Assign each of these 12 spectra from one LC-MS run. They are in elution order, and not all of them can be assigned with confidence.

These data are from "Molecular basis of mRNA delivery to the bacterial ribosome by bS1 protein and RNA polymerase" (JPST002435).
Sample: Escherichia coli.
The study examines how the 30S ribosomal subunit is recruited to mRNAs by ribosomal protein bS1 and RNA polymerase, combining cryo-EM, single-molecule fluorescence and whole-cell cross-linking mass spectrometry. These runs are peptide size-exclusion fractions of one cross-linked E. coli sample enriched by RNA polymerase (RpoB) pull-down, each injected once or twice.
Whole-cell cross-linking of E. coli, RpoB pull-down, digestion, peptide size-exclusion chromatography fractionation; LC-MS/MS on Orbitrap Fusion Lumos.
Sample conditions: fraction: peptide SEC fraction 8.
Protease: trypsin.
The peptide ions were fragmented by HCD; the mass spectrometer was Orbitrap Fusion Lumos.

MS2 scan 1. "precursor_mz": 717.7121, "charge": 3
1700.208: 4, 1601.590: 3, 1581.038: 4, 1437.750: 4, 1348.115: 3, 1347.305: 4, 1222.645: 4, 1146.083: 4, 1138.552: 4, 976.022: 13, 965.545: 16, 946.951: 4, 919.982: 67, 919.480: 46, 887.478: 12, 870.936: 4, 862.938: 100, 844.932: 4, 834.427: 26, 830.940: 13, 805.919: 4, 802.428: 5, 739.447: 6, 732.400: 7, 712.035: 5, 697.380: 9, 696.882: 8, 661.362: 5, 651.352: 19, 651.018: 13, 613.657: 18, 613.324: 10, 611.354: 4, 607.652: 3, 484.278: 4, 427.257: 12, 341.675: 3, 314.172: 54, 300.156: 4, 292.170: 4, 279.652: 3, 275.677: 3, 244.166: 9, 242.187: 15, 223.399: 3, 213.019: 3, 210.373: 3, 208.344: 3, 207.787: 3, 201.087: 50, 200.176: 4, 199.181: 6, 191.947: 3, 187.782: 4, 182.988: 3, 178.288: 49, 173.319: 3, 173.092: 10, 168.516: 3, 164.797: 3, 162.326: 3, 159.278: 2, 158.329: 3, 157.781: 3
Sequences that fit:
  GE[Methyl]ILGGM[Oxidation]AAVEQPEKPAAQPK (fairly confident, 90%)
Interpreted peaks: a_2 (173.092), b_2 (201.087), y_2 (244.166), internal-AVE (300.156), b_3 (314.172), b_4 (427.257), b_5 (484.278), y_6 (611.354), y_18³⁺ (613.324), y_18³⁺ iso1 (613.657), y_19³⁺ (651.018), y_19³⁺ iso1 (651.352), y_12²⁺ (661.362), y_13²⁺ (696.882), y_13²⁺ iso1 (697.380), parent-NH3³⁺ (712.035), y_14²⁺ (732.400), y_7 (739.447), y_16-CH4SO²⁺ (802.428), y_15²⁺ (805.919), y_17-CH4SO²⁺ (830.940), y_16²⁺ (834.427), y_17²⁺ (862.938), y_18-CH4SO²⁺ (887.478), y_18²⁺ (919.480), y_18²⁺ iso1 (919.982), y_9 (965.545), y_19²⁺ (976.022), y_11 (1222.645)

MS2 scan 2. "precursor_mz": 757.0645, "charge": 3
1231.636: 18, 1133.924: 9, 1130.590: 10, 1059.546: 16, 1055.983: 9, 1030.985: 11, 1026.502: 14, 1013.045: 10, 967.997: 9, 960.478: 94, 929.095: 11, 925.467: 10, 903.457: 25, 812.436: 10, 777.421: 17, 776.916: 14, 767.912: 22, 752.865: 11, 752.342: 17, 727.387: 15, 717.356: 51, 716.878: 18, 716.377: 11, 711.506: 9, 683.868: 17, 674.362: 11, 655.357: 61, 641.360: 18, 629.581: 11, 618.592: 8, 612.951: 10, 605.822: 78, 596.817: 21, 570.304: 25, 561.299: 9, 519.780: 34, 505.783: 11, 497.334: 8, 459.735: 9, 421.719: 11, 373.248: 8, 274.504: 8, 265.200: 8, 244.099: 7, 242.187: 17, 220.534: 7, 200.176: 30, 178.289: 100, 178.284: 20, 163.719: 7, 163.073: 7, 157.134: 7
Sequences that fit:
  SLGQHRYPVTAVGSVAEDNLR (fairly confident, 90%)
Interpreted peaks: b_7²⁺ (421.719), b_9²⁺ (519.780), b_10-H2O²⁺ (561.299), b_10²⁺ (570.304), b_11-H2O²⁺ (596.817), b_11²⁺ (605.822), b_12²⁺ (655.357), b_13²⁺ (683.868), y_6 (717.356), b_14²⁺ (727.387), b_15-H2O²⁺ (767.912), b_15²⁺ (776.916), b_15²⁺ iso1 (777.421), b_16²⁺ (812.436), y_8 (903.457), b_18-H2O²⁺ (925.467), y_9 (960.478), y_10 (1059.546), y_11 (1130.590), y_12 (1231.636)

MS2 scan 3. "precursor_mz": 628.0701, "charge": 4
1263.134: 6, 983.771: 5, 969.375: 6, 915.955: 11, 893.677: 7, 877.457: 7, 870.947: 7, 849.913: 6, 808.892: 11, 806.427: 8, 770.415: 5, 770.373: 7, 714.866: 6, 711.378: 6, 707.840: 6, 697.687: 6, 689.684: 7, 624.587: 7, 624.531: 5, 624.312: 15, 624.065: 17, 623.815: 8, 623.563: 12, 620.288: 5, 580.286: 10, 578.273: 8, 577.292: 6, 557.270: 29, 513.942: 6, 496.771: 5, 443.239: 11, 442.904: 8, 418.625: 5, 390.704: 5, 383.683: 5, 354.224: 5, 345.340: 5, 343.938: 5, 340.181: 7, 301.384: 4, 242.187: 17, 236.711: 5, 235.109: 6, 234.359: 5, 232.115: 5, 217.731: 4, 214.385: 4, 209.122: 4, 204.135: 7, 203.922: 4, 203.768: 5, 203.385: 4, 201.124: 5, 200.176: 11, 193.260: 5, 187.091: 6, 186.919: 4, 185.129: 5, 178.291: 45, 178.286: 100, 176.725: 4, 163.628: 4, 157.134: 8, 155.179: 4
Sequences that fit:
  GKEQHVTIPAHQVNAEFFE[Methyl]EGK (doubtful, 15%)
  GKEQHVTIPAHQVNAEFFEE[Methyl]GK (doubtful, 15%)
  GKEQHVTIPAHQVNAE[Methyl]FFEEGK (doubtful, 5%)
  anything else (leaning, 65%)
Too few site-determining ions to place the modification firmly.
Interpreted peaks (best match): y_2 (204.135), b_6²⁺ (340.181), b_7²⁺ (390.704), b_12³⁺ (442.904), b_12³⁺ iso1 (443.239), b_14³⁺ (513.942), y_15³⁺ (577.292), b_5 (580.286), parent-H2O⁴⁺ (623.563), parent-NH3⁴⁺ (623.815), parent-NH3⁴⁺ iso1 (624.065), parent-NH3⁴⁺ iso2 (624.312), y_18³⁺ (689.684), y_6 (770.373), b_14²⁺ (770.415), y_14²⁺ (808.892), y_16²⁺ (915.955)

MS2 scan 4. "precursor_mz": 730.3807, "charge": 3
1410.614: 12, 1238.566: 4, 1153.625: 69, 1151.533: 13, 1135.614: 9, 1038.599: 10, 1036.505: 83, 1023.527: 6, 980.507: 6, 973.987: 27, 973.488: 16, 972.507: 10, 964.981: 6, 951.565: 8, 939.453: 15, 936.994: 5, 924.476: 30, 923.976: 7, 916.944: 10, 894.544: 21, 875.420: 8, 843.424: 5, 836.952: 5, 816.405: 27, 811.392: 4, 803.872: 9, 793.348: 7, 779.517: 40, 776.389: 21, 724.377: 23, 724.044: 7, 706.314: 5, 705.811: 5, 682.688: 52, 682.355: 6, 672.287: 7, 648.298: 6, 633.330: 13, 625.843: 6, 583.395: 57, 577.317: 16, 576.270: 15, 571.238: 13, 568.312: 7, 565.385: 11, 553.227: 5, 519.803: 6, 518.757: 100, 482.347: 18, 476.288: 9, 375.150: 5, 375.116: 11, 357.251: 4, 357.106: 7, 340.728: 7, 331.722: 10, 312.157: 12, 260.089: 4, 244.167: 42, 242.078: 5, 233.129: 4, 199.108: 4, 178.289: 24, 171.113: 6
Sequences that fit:
  RLVITPVDGSDPYE[Methyl]EM[Oxidation]IPK (fairly confident, 85%)
  anything else (doubtful, 15%)
Interpreted peaks: internal-TP-CO (171.113), internal-TP (199.108), internal-DGS-H2O (242.078), y_2 (244.167), internal-DGS (260.089), internal-PVD (312.157), b_6-H2O²⁺ (331.722), b_6²⁺ (340.728), y_3 (357.251), internal-DGSD (375.116), b_9²⁺ (476.288), b_4 (482.347), y_8²⁺ (518.757), b_10²⁺ (519.803), b_5-H2O (565.385), b_11-H2O²⁺ (568.312), internal-PVDGSD (571.238), y_9²⁺ (576.270), b_11²⁺ (577.317), b_5 (583.395), b_12²⁺ (625.843), y_5 (633.330), y_11²⁺ (648.298), y_12²⁺ (705.811), y_12²⁺ iso1 (706.314), parent-H2O³⁺ (724.377), y_6 (776.389), b_7 (779.517), internal-PYE[Methyl]EM[Oxidation]I (793.348), y_14²⁺ (803.872), b_15²⁺ (843.424), b_8 (894.544), b_16²⁺ (916.944), y_7 (939.453), b_9 (951.565), b_17-NH3²⁺ (964.981), y_8-CH4SO (972.507), b_17²⁺ (973.488), b_17²⁺ iso1 (973.987), y_8 (1036.505), b_10 (1038.599), b_11-H2O (1135.614), y_9 (1151.533), b_11 (1153.625), y_10 (1238.566), y_12 (1410.614)

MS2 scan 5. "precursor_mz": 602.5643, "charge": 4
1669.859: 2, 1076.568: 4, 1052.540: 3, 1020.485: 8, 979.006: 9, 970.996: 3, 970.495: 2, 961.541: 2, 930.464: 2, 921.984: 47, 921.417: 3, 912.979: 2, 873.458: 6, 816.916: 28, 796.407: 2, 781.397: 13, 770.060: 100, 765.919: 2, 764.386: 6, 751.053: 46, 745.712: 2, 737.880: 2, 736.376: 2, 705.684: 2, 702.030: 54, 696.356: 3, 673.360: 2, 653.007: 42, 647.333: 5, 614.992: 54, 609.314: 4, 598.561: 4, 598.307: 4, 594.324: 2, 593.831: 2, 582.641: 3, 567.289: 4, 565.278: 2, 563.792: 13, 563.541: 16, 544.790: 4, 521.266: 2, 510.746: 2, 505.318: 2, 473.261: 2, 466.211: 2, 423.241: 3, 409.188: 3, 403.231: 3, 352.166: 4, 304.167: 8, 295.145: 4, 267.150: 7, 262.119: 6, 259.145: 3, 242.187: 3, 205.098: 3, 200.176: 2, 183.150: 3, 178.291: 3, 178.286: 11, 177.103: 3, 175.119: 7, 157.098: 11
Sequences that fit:
  VGFFNPIASEKEE[Methyl]GTRLDLDR (leaning, 80%)
  VGFFNPIASEKE[Methyl]EGTRLDLDR (doubtful, 5%)
  anything else (doubtful, 15%)
Too few site-determining ions to place the modification firmly.
Interpreted peaks (best match): b_2 (157.098), y_1 (175.119), internal-GF-CO (177.103), internal-GF (205.098), internal-FN (262.119), internal-FF-CO (267.150), internal-FF (295.145), b_3 (304.167), internal-GFF (352.166), y_3 (403.231), internal-FFN (409.188), internal-GFFN (466.211), y_8²⁺ (473.261), y_13³⁺ (521.266), y_9²⁺ (544.790), y_19⁴⁺ (563.541), y_19⁴⁺ iso1 (563.792), b_5 (565.278), y_15³⁺ (582.641), parent-NH3⁴⁺ (598.307), parent-NH3⁴⁺ iso1 (598.561), y_10²⁺ (609.314), y_16³⁺ (614.992), y_17³⁺ (653.007), y_11²⁺ (673.360), y_18³⁺ (702.030), y_12²⁺ (737.880), y_19³⁺ (751.053), y_20³⁺ (770.060), y_13²⁺ (781.397), y_14²⁺ (816.916), y_15²⁺ (873.458), y_16-H2O²⁺ (912.979), y_16²⁺ (921.984), y_17-NH3²⁺ (970.495), y_17-NH3²⁺ iso1 (970.996), y_17²⁺ (979.006), y_18²⁺ (1052.540)

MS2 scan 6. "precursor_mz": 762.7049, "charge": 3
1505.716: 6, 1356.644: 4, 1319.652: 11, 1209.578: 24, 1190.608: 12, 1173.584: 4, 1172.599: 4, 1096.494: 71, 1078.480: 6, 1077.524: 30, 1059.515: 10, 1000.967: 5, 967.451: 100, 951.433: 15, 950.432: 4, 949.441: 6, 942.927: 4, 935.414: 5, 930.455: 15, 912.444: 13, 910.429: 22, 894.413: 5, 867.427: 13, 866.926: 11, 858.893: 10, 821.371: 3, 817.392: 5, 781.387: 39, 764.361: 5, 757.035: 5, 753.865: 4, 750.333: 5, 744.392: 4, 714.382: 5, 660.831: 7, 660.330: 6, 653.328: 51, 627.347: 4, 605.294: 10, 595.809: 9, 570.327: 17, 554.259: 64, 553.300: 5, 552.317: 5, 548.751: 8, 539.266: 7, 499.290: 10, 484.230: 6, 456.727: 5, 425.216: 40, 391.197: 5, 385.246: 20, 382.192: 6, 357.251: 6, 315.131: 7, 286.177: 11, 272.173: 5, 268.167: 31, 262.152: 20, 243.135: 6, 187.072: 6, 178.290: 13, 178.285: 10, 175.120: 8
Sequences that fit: not identified

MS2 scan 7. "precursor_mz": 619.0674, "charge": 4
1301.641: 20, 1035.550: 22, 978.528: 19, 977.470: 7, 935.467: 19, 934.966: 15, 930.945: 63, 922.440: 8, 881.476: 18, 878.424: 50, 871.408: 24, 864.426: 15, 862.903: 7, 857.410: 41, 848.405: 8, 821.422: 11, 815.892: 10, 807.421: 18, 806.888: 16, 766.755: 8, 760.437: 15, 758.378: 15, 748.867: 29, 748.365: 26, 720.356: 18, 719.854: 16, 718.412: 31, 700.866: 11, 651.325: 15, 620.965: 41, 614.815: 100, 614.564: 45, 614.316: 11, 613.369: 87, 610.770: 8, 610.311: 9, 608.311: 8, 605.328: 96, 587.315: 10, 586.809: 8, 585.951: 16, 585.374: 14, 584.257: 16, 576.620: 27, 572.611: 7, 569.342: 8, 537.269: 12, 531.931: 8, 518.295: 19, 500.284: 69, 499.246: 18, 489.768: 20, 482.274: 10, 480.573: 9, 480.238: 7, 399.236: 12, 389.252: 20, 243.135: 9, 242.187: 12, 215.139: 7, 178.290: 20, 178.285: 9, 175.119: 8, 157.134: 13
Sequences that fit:
  RIETLFTN[Ammonia-loss]DLDHGPYISETLR (leaning, 75%)
  anything else (doubtful, 25%)
Interpreted peaks: y_1 (175.119), internal-TL (215.139), internal-IE (243.135), y_3 (389.252), b_3 (399.236), b_12³⁺ (480.238), b_12³⁺ iso1 (480.573), b_4-H2O (482.274), y_8²⁺ (489.768), b_13³⁺ (499.246), b_4 (500.284), y_4 (518.295), b_9²⁺ (537.269), a_5 (585.374), b_15³⁺ (585.951), y_10²⁺ (586.809), y_5-H2O (587.315), y_5 (605.328), b_5 (613.369), parent-H2O⁴⁺ (614.564), parent-NH3⁴⁺ (614.815), y_16³⁺ (620.965), b_11²⁺ (651.325), y_12²⁺ (700.866), y_6 (718.412), b_12²⁺ (719.854), b_12²⁺ iso1 (720.356), b_13²⁺ (748.365), b_13²⁺ iso1 (748.867), y_13²⁺ (758.378), b_6 (760.437), y_14²⁺ (806.888), y_15-H2O²⁺ (848.405), y_15²⁺ (857.410), b_15²⁺ (878.424), y_7 (881.476), y_16-NH3²⁺ (922.440), y_16²⁺ (930.945), b_16²⁺ (934.966), b_16²⁺ iso1 (935.467), y_8 (978.528), y_9 (1035.550), b_11 (1301.641)

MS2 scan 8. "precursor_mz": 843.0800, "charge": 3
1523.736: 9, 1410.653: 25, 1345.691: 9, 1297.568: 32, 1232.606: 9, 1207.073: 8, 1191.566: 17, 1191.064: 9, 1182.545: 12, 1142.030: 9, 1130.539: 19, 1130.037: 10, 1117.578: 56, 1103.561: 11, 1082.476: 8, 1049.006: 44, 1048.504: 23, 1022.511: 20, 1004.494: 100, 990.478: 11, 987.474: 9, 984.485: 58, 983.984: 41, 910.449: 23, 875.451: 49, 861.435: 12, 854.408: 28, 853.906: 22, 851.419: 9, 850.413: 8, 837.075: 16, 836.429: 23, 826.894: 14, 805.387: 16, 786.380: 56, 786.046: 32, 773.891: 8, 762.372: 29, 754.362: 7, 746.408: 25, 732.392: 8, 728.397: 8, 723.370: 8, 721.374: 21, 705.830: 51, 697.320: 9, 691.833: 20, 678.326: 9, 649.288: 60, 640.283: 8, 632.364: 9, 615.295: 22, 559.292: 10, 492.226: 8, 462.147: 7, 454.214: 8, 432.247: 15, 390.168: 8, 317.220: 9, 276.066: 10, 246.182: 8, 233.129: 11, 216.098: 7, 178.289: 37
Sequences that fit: not identified

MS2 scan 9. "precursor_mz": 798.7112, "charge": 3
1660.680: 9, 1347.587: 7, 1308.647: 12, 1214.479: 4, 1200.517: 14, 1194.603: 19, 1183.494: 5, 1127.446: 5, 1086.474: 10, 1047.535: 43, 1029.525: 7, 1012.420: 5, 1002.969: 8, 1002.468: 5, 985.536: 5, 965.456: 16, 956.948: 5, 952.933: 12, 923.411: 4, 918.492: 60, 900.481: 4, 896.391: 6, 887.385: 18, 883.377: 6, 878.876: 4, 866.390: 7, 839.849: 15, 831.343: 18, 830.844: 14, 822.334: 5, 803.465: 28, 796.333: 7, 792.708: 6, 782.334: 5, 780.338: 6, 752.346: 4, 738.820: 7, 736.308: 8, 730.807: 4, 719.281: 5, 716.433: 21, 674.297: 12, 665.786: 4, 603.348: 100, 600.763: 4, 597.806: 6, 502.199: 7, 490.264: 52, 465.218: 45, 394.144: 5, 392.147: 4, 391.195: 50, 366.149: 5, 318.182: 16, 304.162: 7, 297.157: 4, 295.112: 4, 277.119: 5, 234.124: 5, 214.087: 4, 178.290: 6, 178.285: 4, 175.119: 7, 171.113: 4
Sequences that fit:
  VAFM[Oxidation]PW[Trp->Kynurenin]NGYNFEDSILVSER (fairly confident, 85%)
  anything else (doubtful, 15%)
Interpreted peaks: b_2 (171.113), y_1 (175.119), internal-FE (277.119), internal-FM[Oxidation] (295.112), y_2 (304.162), b_3 (318.182), internal-AFM[Oxidation] (366.149), y_3 (391.195), internal-FED (392.147), b_4 (465.218), y_4 (490.264), y_10²⁺ (597.806), y_5 (603.348), y_6 (716.433), internal-PW[Trp->Kynurenin]NGYN (736.308), b_6 (752.346), parent-H2O³⁺ (792.708), y_7 (803.465), b_7 (866.390), y_8-H2O (900.481), y_8 (918.492), b_8 (923.411), y_16-NH3²⁺ (956.948), y_16²⁺ (965.456), y_9-H2O (1029.525), y_9 (1047.535), b_9 (1086.474), b_10-NH3 (1183.494), y_10 (1194.603), b_10 (1200.517), y_11 (1308.647), b_11 (1347.587), b_14-H2O (1660.680)

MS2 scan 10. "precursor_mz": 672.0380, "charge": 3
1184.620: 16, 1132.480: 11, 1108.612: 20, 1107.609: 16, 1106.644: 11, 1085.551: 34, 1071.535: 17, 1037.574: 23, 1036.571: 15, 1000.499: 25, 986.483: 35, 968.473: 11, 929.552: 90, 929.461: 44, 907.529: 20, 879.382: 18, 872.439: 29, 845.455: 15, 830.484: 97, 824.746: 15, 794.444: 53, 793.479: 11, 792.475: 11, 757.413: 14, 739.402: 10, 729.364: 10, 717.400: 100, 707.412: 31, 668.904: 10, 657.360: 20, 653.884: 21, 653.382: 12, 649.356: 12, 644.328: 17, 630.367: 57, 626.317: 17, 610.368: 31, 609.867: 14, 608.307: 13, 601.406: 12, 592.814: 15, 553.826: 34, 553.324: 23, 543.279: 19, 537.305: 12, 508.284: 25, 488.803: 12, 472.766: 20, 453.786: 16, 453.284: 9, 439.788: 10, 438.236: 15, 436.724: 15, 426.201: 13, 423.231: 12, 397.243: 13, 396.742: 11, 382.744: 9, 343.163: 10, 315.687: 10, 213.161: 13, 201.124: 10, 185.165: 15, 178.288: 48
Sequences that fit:
  ENVTSIIGN[Deamidated]GVVLSPAALMK (fairly confident, 85%)
  anything else (doubtful, 15%)
Interpreted peaks: internal-VL-CO (185.165), internal-VT (201.124), internal-VL (213.161), y_6²⁺ (315.687), b_3 (343.163), internal-VLSP (397.243), b_4-H2O (426.201), b_6-H2O (626.317), y_6 (630.367), b_6 (644.328), y_7 (717.400), b_7-H2O (739.402), b_7 (757.413), y_8 (830.484), b_9 (929.461), y_9 (929.552), b_10-H2O (968.473), b_10 (986.483), b_11 (1085.551), b_12 (1184.620)

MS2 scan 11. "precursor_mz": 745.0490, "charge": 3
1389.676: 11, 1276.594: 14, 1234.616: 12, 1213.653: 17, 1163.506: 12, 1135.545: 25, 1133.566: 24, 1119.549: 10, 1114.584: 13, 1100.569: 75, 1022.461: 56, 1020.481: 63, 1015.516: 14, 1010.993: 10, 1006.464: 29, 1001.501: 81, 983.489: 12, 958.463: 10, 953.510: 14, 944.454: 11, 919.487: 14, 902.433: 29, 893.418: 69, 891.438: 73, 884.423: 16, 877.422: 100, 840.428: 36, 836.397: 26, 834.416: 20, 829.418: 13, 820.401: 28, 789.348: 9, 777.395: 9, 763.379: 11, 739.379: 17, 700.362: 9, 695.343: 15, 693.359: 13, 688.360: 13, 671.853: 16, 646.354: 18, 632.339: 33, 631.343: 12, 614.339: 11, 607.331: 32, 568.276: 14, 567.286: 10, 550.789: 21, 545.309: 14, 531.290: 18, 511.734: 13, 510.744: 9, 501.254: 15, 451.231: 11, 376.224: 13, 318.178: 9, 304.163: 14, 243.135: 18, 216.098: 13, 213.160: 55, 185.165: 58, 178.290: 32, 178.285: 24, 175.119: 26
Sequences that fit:
  VLYFESYVVIEGGMTNLE[Methyl]R (leaning, 70%)
  VLYFESYVVIE[Methyl]GGMTNLER (doubtful, 10%)
  anything else (doubtful, 20%)
Too few site-determining ions to place the modification firmly.
Interpreted peaks (best match): y_1 (175.119), a_2 (185.165), b_2 (213.160), internal-TN (216.098), internal-IE (243.135), y_2 (318.178), b_3 (376.224), y_9²⁺ (510.744), y_4 (545.309), y_10²⁺ (567.286), y_5 (646.354), y_6 (777.395), y_7 (834.416), b_7-H2O (884.423), y_8 (891.438), b_7 (902.433), b_8-H2O (983.489), b_8 (1001.501), y_17²⁺ (1010.993), y_9 (1020.481), b_9 (1100.569), y_10 (1133.566), b_10 (1213.653)

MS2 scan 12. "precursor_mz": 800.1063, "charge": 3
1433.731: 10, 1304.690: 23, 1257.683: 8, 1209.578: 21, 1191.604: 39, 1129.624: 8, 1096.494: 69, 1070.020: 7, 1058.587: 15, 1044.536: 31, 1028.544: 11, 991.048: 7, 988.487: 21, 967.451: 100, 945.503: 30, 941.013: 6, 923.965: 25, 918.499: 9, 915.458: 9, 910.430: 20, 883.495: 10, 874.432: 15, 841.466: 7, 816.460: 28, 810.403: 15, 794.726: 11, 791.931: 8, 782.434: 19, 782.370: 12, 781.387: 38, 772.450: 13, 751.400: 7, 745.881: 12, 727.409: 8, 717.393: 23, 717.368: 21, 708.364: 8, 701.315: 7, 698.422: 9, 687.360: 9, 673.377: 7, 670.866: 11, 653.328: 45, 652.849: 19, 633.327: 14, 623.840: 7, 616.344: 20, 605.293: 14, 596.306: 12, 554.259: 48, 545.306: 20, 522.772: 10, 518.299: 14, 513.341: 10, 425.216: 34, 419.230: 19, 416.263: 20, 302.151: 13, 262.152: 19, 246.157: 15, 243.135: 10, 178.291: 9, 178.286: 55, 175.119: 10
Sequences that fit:
  ATFVVDPQGIIQAIEVTAEGIGR[Methyl] (tentative, 60%)
  ATFVVDPQGIIQAIEVTAE[Methyl]GIGR (doubtful, 10%)
  anything else (doubtful, 30%)
Too few site-determining ions to place the modification firmly.
Interpreted peaks (best match): y_2 (246.157), b_3-H2O (302.151), y_4 (416.263), b_4 (419.230), b_5 (518.299), y_5 (545.306), y_6 (616.344), b_6 (633.327), y_7 (717.393), y_8 (816.460), y_17²⁺ (883.495), b_9 (915.458), y_18²⁺ (941.013), y_9 (945.503), b_10 (1028.544), y_10 (1058.587), y_11 (1129.624), y_12 (1257.683)